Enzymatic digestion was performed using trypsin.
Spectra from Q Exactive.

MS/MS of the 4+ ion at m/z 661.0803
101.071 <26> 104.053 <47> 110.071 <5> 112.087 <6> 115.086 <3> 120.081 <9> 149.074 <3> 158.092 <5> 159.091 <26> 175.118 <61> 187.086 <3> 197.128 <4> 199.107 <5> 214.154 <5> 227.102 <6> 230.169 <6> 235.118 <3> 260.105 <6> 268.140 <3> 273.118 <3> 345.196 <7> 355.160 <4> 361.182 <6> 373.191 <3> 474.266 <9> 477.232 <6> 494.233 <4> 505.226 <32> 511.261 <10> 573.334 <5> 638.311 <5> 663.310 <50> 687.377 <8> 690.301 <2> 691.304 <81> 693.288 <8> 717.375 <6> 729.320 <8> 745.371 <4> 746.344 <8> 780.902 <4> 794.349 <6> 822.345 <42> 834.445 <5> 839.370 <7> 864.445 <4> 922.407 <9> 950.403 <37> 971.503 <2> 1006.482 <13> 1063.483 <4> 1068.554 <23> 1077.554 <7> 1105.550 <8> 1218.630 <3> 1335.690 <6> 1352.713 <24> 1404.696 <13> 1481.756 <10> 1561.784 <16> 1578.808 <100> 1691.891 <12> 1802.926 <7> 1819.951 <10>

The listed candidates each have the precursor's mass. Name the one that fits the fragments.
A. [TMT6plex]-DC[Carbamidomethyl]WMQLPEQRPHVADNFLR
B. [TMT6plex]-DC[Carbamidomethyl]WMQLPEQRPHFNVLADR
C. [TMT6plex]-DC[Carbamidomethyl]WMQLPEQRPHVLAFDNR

It's B: [TMT6plex]-DC[Carbamidomethyl]WMQLPEQRPHFNVLADR. Match counts for b and y ions: 15 for A, 19 for B and 15 for C.

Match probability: 99%
Ions assigned: y1 +R (175.118), y3 +AD (361.182), y4 +L (474.266), y5 +V (573.334), y6 +N (687.377), y7 +F (834.445), y8 +H (971.503), y9 +P (1068.554), y11 +QR (1352.713), y12 +E (1481.756), y13 +P (1578.808), y14 +L (1691.891), y15 +Q (1819.951), b1 +[TMT6plex]-D (345.196), b2 +C[Carbamidomethyl] (505.226), b3 +W (691.304), b4 +M (822.345), b5 +Q (950.403), b6 +L (1063.483), y1-NH3 (158.092), y2-NH3 (273.118), y11-NH3 (1335.690), y13-NH3 (1561.784), y13-H2O++ (780.902), y15-NH3 (1802.926), a2 (477.232), a3 (663.310), a4 (794.349), a5 (922.407), internal-PE-CO (199.107), internal-PE (227.102), internal-PH (235.118), internal-MQ (260.105), internal-PEQ (355.160), internal-MQL (373.191), internal-PEQR (511.261), internal-PEQRPH (745.371), imm(Q) (101.071), imm(M) (104.053), imm(H) (110.071), imm(R-NH3) (112.087), imm(F) (120.081), imm(W) (159.091), tag ion (230.169)